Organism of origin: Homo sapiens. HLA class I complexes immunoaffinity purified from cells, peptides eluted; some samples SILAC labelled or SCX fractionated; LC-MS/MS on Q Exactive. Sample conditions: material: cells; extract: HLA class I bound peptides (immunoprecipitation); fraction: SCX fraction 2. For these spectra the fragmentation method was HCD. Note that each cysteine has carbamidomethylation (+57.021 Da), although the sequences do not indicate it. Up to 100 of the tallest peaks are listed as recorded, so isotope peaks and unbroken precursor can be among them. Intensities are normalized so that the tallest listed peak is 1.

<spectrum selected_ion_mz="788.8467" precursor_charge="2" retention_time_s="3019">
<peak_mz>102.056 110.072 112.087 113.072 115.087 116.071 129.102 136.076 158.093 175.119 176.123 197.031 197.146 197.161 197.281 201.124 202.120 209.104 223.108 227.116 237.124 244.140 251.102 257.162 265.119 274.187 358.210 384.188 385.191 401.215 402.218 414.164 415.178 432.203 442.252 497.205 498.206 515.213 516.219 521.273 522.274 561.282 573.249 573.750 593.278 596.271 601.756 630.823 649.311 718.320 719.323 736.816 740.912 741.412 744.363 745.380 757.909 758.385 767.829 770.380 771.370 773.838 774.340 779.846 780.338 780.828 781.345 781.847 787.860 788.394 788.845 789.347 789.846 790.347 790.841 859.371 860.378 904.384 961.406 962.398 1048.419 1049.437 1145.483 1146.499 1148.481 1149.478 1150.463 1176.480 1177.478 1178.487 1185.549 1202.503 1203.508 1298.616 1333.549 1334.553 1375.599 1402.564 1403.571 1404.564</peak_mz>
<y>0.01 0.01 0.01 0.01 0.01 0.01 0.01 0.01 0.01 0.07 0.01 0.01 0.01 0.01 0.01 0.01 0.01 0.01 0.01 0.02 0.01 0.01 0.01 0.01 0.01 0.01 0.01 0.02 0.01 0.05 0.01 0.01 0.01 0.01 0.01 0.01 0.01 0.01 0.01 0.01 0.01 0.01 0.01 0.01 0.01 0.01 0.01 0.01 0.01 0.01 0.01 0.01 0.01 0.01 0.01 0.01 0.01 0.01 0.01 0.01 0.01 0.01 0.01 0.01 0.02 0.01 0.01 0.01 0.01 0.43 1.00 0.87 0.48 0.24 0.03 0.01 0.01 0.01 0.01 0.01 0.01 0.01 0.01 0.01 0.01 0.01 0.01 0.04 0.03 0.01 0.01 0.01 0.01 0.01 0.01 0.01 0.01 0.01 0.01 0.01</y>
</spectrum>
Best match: SRMGPSGGEGMEPER
Assignment confidence: almost certain
Modified residues: none; Elemental formula: C61H101N21O24S2; Precursor error: +1.2 ppm; Cleavages seen: 8 of 14; Protein: LIM and SH3 domain protein 1 (LASP1, Q14847); Residues the ladder does not order: S1-R2, P5-S6, G8-E9, G10-E12, P13-E14
Matched peaks:
788.845,precursor++
789.347,precursor++ M+1
789.846,precursor++ M+2
790.347,precursor++ M+3
175.119,y1+
401.215,y3+
1176.480,b12+
1177.478,b12+ M+1
227.116,b2-NH3+
384.188,y3-NH3+
780.338,precursor-NH3++
718.320,y6+
859.371,b9+
1202.503,y12+
1402.564,b14+
1403.571,b14+ M+1
244.140,b2+
1148.481,a12+
779.846,precursor-H2O++
1333.549,y13+
402.218,y3+ M+1
1145.483,y11+
1334.553,y13+ M+1
961.406,y9+
719.323,y6+ M+1
1178.487,b12+ M+2
158.093,y1-NH3+
112.087,imm. R-NH3
573.249,y11++
176.123,y1+ M+1
1203.508,y12+ M+1
736.816,y14-NH3++
515.213,b11-H2O++
1404.564,b14+ M+2
1149.478,a12+ M+1
385.191,y3-NH3+ M+1
573.750,y11++ M+1
860.378,b9+ M+1
601.756,y12++
415.178,b4-NH3+
432.203,b4+
904.384,y8+
102.056,imm. E